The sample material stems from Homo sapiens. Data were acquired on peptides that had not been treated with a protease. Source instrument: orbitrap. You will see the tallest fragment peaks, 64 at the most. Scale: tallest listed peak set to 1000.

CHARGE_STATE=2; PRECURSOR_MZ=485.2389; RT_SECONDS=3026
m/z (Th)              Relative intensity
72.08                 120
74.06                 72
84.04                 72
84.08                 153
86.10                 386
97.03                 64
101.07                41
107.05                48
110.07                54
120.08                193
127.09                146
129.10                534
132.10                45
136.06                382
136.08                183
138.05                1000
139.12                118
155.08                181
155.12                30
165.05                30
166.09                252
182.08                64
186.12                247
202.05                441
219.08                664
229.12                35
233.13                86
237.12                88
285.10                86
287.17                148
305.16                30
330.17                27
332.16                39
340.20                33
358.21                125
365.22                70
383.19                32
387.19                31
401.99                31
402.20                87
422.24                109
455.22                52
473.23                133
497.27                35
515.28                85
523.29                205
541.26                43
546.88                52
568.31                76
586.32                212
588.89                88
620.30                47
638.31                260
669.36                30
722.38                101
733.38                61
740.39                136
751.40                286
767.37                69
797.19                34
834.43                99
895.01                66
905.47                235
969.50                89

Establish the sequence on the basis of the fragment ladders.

The precursor is at m/z 485.2389, its charge is 2+, and its neutral mass is 968.463 Da.

Take water plus a proton (19.018) as the start and read the y series from the C-terminus:
y1 166.09: +147.07 = F
y2 237.12: +71.03 = A
y3 365.22: +128.10 = K
y4 422.24: +57.02 = G
y5 523.29: +101.05 = T
y6 638.31: +115.02 = D
y7 751.40: +113.09 = L/I
From the end of the y ladder to the whole peptide (MH+): 218.07 = a gap consistent with A + M(+15.99), or M + S

Take a proton (1.007) as the start and read the b series from the N-terminus:
b2 219.08: +218.07 = a gap consistent with A + M(+15.99), or M + S
b3 332.16: +113.08 = L/I

So far the sequence reads [218.07]LDTGKAF, with masses in place of the unread parts. Mass does not tell L from I, so L stands for either.

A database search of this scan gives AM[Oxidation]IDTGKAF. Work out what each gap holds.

Gap 218.07 -> AM[Oxidation] (218.073)
Its calculated mass is 968.464 Da, and the precursor gives 968.463.

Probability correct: 99%
Ions assigned: 74.06 T immonium, 84.08 K-NH3 immonium, 86.10 L/I immonium, 120.08 F immonium, 155.08 b2-CH4SO, 166.09 y1, 219.08 b2, 237.12 y2, 287.17 int. TGK, 330.17 int. IDT, 332.16 b3, 358.21 int. TGKA, 365.22 y3, 383.19 b4-CH4SO, 387.19 int. IDTG, 402.20 int. DTGK, 422.24 y4, 523.29 y5, 541.26 b6-CH4SO, 620.30 y6-H2O, 638.31 y6, 669.36 b7-CH4SO, 733.38 y7-H2O, 740.39 b8-CH4SO, 751.40 y7, 834.43 y8-CH4SO